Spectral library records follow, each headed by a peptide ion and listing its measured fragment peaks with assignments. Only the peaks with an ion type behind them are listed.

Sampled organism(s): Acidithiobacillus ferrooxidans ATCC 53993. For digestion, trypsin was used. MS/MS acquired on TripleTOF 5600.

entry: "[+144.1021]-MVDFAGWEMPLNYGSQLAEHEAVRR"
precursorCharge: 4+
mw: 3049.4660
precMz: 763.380
mass_to_charge: [136.08, 159.09, 175.12, 276.15, 278.12, 325.19, 375.22, 490.24, 609.32, 613.34, 637.31, 708.34, 750.40, 765.36, 879.44, 923.46, 950.48, 951.46, 967.49, 1063.55, 1080.49, 1211.54, 1335.68, 1352.72, 1515.77, 1742.89, 1821.90, 1839.92, 2100.03]
h: [11, 33, 12, 17, 8, 19, 12, 100, 21, 16, 47, 37, 14, 82, 12, 16, 10, 29, 12, 10, 30, 9, 14, 10, 8, 17, 18, 75, 11]
ion: ["immonium Y", "immonium W", "y1", "b1", "int(NY)", "int(PLN)", "b2", "b3", "a4", "y5-NH3", "b4", "b5", "y6-NH3", "b6", "y7-NH3", "a7", "y8-NH3", "b7", "y8", "y9-NH3", "b8", "b9", "y12-NH3", "y12", "y13", "y15", "y16-H2O", "y16", "y18"]
Est. probability: 0.90

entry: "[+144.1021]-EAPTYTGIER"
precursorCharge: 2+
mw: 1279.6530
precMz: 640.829
mass_to_charge: [145.11, 175.12, 274.16, 287.14, 317.20, 345.19, 474.26, 525.27, 543.29, 575.32, 738.39, 789.38, 839.44, 864.44, 918.46, 919.44, 936.47, 1007.51]
h: [14, 13, 44, 9, 11, 19, 13, 5, 11, 15, 22, 5, 22, 13, 5, 12, 100, 82]
ion: ["intact tag", "y1", "b1", "y2-NH3", "a2", "b2", "y4", "b4-H2O", "b4", "y5", "y6", "b6-H2O", "y7", "b7", "y8-H2O", "y8-NH3", "y8", "y9"]
Est. probability: 0.99

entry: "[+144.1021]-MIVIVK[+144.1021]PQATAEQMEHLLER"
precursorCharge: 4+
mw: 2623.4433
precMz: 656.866
mass_to_charge: [110.07, 175.12, 248.16, 276.15, 297.16, 389.23, 417.24, 488.30, 530.32, 601.37, 667.38, 700.45, 779.41, 796.43, 927.48, 1055.53, 1184.56, 1197.75, 1356.64, 1427.71, 1652.82]
h: [51, 34, 30, 58, 19, 69, 40, 100, 62, 41, 81, 17, 17, 35, 37, 28, 24, 17, 20, 17, 31]
ion: ["immonium H", "y1", "a1", "b1", "int(PQA)", "b2", "y3", "b3", "y4", "b4", "y5", "b5", "y6-NH3", "y6", "y7", "y8", "y9", "b8", "y11", "y12", "y14"]
Est. probability: 0.99

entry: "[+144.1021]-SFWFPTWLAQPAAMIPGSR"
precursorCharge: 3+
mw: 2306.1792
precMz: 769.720
mass_to_charge: [120.08, 145.11, 159.09, 240.13, 371.17, 379.20, 399.20, 416.22, 537.29, 565.29, 684.36, 712.35, 731.39, 802.40, 882.46, 892.44, 899.47, 910.45, 1027.52, 1078.54, 1081.53, 1098.57]
h: [22, 17, 34, 16, 25, 29, 23, 31, 28, 42, 28, 43, 25, 18, 15, 35, 100, 23, 20, 16, 15, 20]
ion: ["immonium F", "intact tag", "immonium W", "int(PAA)", "int(PAAM)", "b2", "y4-NH3", "y4", "a3", "b3", "a4", "b4", "y7", "y8", "y9-NH3", "b6-H2O", "y9", "b6", "y10", "b7-H2O", "y11-NH3", "y11"]
Est. probability: 0.99